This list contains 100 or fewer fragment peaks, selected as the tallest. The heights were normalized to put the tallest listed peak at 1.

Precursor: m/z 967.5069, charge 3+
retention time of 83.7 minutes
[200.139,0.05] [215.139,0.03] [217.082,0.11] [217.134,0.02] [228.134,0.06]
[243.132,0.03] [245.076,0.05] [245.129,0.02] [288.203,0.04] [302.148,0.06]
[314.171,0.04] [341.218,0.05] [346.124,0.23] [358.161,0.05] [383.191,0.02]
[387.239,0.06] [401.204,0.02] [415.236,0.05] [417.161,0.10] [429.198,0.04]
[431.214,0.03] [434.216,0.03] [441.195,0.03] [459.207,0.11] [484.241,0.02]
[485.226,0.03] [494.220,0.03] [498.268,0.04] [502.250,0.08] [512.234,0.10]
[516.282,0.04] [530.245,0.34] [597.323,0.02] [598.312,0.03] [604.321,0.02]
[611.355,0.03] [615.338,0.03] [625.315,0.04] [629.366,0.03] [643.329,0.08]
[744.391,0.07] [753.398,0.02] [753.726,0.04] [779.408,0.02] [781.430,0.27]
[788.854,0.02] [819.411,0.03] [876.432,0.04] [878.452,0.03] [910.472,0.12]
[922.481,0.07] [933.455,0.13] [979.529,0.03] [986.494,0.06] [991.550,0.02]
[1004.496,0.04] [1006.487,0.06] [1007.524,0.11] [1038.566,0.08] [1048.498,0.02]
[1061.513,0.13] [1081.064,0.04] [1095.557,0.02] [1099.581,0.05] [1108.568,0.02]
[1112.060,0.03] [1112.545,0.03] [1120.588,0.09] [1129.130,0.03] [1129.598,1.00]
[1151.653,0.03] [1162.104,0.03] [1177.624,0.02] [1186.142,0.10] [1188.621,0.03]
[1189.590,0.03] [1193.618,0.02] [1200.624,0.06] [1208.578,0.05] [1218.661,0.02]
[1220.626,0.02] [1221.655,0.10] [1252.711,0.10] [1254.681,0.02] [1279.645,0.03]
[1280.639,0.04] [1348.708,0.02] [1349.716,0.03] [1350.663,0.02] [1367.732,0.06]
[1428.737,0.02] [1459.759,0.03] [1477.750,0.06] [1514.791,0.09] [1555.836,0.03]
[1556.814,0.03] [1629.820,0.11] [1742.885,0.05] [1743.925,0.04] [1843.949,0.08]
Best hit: TDEIAIPFGITIDFDTLKEPHSATLR
Chance of being right: 99%
Runners-up: none in contention
Chemical formula: C131H206N32O42; Matched intensity: 65%; Bond coverage: 17 of 25; Source protein: Glycine--tRNA ligase (100123216, A0A7M7GBT4); Measured neutral mass: 2899.499 Da; Residues the ladder does not order: T1-D2, G9-I10, T11-I12, P20-T24, L25-R26
Marked peaks:
1129.598,y20++
530.245,b5
781.430,y7
346.124,b3
910.472,y8
217.082,b2
1629.820,y14
459.207,b4
1007.524,y18++
1186.142,y21++
512.234,b5-H2O
1221.655,y22++
1252.711,y11
1514.791,y13
1120.588,y20-H2O++
502.250,a5
1038.566,y9
643.329,b6
1843.949,y16
922.481,y16++
1367.732,y12
302.148,PFG internal
415.236,IPFG internal
358.161,DEI internal
245.076,DE internal
429.198,DEIA internal
1081.064,y19++
288.203,y2
625.315,b6-H2O
516.282,PFGIT internal
314.171,EIA internal
1151.653,y10
615.338,a6
243.132,EI internal
215.139,IT internal
431.214,a4
441.195,b4-H2O
629.366,PFGITI internal
1349.716,y12-H2O
217.134,PF-CO internal
1177.624,y21-NH3++
245.129,PF internal
Likely co-fragmented peptide: NLISSPLSAHVVLSMAAFGAGGNTAVQMR (3+), giving b2 228.134, b3 341.218, y3 434.216, y5 604.321, y7 819.411, y8 876.432, y9 933.455, y10 1004.496, y11 1061.513, y12 1208.578, y14 1350.663

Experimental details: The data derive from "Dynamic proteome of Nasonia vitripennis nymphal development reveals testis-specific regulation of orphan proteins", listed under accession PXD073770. The sample was taken from Nasonia vitripennis. Proteolytic enzyme: trypsin. MS/MS acquired on Q Exactive HF.